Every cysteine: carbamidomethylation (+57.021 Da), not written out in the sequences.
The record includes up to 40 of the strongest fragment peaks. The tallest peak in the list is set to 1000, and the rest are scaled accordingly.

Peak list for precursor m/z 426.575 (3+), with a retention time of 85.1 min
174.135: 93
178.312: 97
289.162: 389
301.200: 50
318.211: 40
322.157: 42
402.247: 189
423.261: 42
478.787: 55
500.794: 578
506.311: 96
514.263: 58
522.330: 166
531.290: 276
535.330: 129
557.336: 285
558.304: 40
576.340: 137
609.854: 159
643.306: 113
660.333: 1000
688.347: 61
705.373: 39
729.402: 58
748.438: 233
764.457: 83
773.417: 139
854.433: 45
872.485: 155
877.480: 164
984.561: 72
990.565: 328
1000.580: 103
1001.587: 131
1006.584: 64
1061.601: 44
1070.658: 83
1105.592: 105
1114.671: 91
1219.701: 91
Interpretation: RDLEELVKLY - 99%
Modifications: none
Monoisotopic mass: 1276.7027 Da
Taxon: Homo sapiens
Neutral mass: 1276.703 Da
Residues whose order the peaks leave open: none
Peaks accounted for: {"c1+": 174.135, "c2+": 289.162, "y5++": 318.211, "b5++": 322.157, "c3+": 402.247, "y3+": 423.261, "c8++": 500.794, "z4+": 506.311, "b4+": 514.263, "y4+": 522.330, "c4+": 531.290, "c9++": 557.336, "b5+": 643.306, "c5+": 660.333, "z6+": 748.438, "y6+": 764.457, "c6+": 773.417, "c7+": 872.485, "z7+": 877.480, "z8+": 990.565, "c8+": 1000.580, "y8+": 1006.584, "z9+": 1105.592}

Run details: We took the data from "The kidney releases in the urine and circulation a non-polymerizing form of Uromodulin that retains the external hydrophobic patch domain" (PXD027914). In terms of species, the sample is from Homo sapiens. The sample: method: Orbitrap Fusion Lumos, chymotrypsin digest, EThcD. Digestion of the proteins employed chymotrypsin. Ions fragmented via EThcD.